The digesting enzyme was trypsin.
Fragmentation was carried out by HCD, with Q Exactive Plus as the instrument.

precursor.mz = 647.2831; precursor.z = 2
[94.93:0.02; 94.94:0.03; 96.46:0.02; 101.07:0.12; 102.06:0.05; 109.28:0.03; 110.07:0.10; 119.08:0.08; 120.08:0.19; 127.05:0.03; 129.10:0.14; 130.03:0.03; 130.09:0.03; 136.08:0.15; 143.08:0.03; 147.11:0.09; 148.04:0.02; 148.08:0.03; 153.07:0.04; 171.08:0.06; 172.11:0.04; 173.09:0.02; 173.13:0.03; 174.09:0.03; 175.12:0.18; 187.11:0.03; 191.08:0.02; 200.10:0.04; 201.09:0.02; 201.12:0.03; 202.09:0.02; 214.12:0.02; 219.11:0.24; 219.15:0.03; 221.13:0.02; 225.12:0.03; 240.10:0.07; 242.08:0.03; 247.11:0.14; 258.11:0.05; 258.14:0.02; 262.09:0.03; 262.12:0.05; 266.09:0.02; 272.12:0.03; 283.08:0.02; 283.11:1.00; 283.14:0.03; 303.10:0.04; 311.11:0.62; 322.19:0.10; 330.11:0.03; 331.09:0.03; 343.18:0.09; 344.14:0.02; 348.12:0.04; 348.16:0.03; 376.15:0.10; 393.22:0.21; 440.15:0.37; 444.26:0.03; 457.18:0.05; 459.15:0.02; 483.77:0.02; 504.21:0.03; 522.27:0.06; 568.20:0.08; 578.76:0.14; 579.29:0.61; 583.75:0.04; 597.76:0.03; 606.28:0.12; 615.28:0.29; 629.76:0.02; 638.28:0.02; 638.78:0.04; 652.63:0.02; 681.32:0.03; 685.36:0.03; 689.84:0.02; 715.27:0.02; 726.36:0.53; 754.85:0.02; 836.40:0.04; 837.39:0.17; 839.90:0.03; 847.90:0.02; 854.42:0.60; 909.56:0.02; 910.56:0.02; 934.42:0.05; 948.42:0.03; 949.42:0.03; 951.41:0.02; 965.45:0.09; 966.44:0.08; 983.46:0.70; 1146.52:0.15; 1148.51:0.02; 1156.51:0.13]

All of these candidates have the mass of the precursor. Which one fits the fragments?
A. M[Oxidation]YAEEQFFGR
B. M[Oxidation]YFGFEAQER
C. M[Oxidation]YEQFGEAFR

Answer C: M[Oxidation]YEQFGEAFR.

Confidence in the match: 99%
Ion assignments: {"Q immonium": 101.07, "E immonium": 102.06, "F immonium": 120.08, "Y immonium": 136.08, "internal-EA-CO": 173.09, "y1": 175.12, "internal-EA": 201.09, "internal-AF": 219.11, "internal-EQ-H2O": 240.10, "b2-CH4SO": 247.11, "internal-EQ": 258.11, "a2": 283.11, "b2": 311.11, "y2": 322.19, "internal-EAF": 348.16, "b3-CH4SO": 376.15, "y3": 393.22, "b3": 440.15, "b4-CH4SO": 504.21, "y4": 522.27, "b4": 568.20, "y5": 579.29, "p-CH4SO++": 615.28, "p-H2O++": 638.28, "b5": 715.27, "y6": 726.36, "y7-H2O": 836.40, "y7-NH3": 837.39, "y7": 854.42, "y8-H2O": 965.45, "y8-NH3": 966.44, "y8": 983.46, "y9": 1146.52}